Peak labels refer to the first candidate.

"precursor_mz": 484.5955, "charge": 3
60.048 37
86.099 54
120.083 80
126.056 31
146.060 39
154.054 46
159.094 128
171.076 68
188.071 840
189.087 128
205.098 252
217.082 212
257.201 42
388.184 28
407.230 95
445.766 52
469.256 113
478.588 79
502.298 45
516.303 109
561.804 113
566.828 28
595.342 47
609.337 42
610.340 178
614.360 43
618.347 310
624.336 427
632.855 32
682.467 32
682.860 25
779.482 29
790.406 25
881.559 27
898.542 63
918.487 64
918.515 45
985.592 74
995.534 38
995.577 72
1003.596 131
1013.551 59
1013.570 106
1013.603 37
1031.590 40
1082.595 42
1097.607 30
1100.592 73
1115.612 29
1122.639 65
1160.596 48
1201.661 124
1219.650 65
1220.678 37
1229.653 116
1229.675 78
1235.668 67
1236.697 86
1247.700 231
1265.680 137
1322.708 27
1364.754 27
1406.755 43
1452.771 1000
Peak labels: 86.099 = imm L/I; 120.083 = imm F; 159.094 = imm W; 189.087 = a2; 205.098 = y1; 217.082 = b2; 388.184 = internal-GKDS; 478.588 = precursor-H2O^3; 561.804 = y9^2; 609.337 = y10-H2O^2; 614.360 = b5; 618.347 = y10^2; 624.336 = b11^2; 682.860 = y11^2; 898.542 = b8; 995.577 = b9-H2O; 1013.570 = b9; 1082.595 = b10-H2O; 1100.592 = b10; 1229.653 = b11-H2O; 1235.668 = y10; 1364.754 = y11
Suggested sequence: SEIKRVGKDSFW (prob. 0.99)
Elemental formula: C66H102N18O19; Calculated monoisotopic mass: 1450.7569 Da; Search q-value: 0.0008; From protein: Drebrin-like protein (DBNL, Q9UJU6); Position in protein: 169-180; Organism: Homo sapiens; Measured neutral mass: 1450.765 Da; Stretches of unproven order: K4-R5, V6-K8

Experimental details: Sample origin: Homo sapiens. Non-denaturing cell lysis, MHC class I immunoaffinity purification with pan-HLA class I antibody W6/32, acid elution of peptides, fractionation into 9 peptide pools per line; DDA on a SCIEX TripleTOF 5600+. Experimental condition: strain: LCL 721.220; material: B-lymphoblast cell line; genotype: HLA-B*44:02 with tapasin; extract: MHC class I immunoaffinity purified peptides, acid eluted; fraction: 8. Keep in mind that nobody digested this sample with a protease before measuring it. The measurements were made on TripleTOF 5600.